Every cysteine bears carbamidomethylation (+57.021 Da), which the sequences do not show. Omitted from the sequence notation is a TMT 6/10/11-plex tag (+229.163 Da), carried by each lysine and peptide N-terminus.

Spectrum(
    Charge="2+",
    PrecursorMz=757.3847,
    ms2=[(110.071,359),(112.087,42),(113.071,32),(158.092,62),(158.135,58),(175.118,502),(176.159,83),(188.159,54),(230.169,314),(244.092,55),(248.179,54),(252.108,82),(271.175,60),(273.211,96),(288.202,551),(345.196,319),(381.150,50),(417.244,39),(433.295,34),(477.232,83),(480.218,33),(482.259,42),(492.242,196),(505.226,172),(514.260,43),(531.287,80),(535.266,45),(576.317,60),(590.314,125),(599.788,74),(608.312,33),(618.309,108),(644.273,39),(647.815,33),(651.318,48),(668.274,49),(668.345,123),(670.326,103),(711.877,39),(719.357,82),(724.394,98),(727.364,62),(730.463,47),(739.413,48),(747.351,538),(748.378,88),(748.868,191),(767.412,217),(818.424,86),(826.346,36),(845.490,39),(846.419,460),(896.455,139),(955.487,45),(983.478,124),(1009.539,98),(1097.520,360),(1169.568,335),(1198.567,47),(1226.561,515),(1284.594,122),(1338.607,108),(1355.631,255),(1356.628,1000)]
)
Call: DCIEVHNELR
ID confidence: very high
Modified residues: only the fixed ones; Chemical formula: C60[13C]4H105N18[15N]O21S; Monoisotopic mass: 1512.7558 Da; Share of listed intensity explained: 72%; Bonds covered: 9 of 9; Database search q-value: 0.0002; Protein: SCP domain-containing protein (NEMVEDRAFT_v1g214210, A7SLP0); Location: 6-15; Precursor neutral mass: 1512.755 Da; Order taken from the database: none
Marked peaks: immonium H at 110.071, immonium R-NH3 at 112.087, y1-NH3 at 158.092, y1 at 175.118, whole tag at 230.169, internal NE at 244.092, internal HN at 252.108, y2-NH3 at 271.175, y2 at 288.202, b1 at 345.196, internal HNE at 381.150, y3 at 417.244, a2 at 477.232, internal EVHN at 480.218, b6++ at 492.242, b2 at 505.226, y4-NH3 at 514.260, y4 at 531.287, a3 at 590.314, b3 at 618.309, y5-NH3 at 651.318, y5 at 668.345, b9++ at 670.326, a4 at 719.357, b4 at 747.351, precursor-H2O++ at 748.378, precursor-NH3++ at 748.868, y6 at 767.412, a5 at 818.424, b5 at 846.419, y7 at 896.455, a6 at 955.487, b6 at 983.478, y8 at 1009.539, b7 at 1097.520, y9 at 1169.568, a8 at 1198.567, b8 at 1226.561

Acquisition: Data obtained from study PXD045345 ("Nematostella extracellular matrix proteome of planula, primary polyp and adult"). The sample analysed here came from Nematostella vectensis. Proteolytic enzyme: trypsin. Spectra from Q Exactive.